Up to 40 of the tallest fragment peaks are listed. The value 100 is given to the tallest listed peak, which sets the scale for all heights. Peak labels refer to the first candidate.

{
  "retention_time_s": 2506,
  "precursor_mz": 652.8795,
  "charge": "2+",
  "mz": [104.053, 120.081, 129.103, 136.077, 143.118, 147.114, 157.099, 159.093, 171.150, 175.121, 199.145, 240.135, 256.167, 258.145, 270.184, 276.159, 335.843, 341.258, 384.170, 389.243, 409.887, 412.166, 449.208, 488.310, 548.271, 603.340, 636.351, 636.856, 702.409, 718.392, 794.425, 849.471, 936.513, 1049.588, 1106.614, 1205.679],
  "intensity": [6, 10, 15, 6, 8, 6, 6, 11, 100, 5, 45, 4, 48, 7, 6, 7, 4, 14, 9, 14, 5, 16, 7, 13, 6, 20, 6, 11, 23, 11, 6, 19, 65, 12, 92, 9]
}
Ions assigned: y1 at 147.114, y2 at 276.159, y3 at 389.243, y4 at 488.310, y7 at 849.471, y8 at 936.513, y9 at 1049.588, y10 at 1106.614, y11 at 1205.679, b2 at 199.145, b3 at 256.167, b6 at 603.340, b7 at 702.409, y1-H2O at 129.103, y2-H2O at 258.145, a2 at 171.150, int(VG) at 157.099, int(VGL) at 270.184, int(SFVD) at 449.208, imm(F) at 120.081
Best hit: VVGLSFVDVLEK (99%)
Formula: C61H101N13O18; Calculated mass: 1303.7388 Da; Bond coverage: 11 of 11; Order not fixed by the main ion series: none

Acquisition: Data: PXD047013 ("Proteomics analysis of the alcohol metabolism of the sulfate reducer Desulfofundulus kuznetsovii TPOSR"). The material is from Desulfofundulus sp. TPOSR. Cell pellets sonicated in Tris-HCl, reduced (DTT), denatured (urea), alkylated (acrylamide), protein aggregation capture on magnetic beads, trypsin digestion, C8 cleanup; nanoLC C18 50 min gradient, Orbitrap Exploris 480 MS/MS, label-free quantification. Conditions of this sample: strain: TPOSR (DSM 110707); genome: GCF_011393055.1; material: cells; treatment: lactate (20 mM) as electron donor; time: mid-exponential phase. The digest was prepared with trypsin. For these measurements the instrument was Orbitrap Exploris 480 and fragmentation was done by HCD.